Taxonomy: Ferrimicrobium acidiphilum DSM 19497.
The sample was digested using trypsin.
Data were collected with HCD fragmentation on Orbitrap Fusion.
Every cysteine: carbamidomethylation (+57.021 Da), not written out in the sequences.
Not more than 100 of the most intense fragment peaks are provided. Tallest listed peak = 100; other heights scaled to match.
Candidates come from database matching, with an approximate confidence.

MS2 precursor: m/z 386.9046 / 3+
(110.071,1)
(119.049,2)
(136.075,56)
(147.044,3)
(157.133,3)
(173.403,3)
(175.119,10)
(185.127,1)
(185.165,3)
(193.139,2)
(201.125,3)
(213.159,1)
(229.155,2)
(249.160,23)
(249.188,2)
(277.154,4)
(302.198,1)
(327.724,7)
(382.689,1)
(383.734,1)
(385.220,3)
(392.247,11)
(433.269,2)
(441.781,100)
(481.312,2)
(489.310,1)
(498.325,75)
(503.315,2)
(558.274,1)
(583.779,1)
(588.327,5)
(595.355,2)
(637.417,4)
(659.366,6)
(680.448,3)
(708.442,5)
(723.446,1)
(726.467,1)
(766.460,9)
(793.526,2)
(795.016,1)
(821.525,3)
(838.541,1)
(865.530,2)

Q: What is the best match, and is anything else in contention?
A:
1. YLVERPLLR, 0.99

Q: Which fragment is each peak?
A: Y immonium 136.075 | y1 175.119 | LV-CO internal 185.165 | LV internal 213.159 | a2 249.160 | b2 277.154 | y5++ 327.724 | y6-NH3++ 383.734 | VER internal 385.220 | y6++ 392.247 | y7-NH3++ 433.269 | y7++ 441.781 | y4-NH3 481.312 | y8++ 498.325 | y5-NH3 637.417 | y6-NH3 766.460 | y7-NH3 865.530

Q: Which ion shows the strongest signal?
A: mz=441.781; ion=y7++; description=the last 7 residues (VERPLLR), charge 2+

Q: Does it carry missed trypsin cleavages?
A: Zero.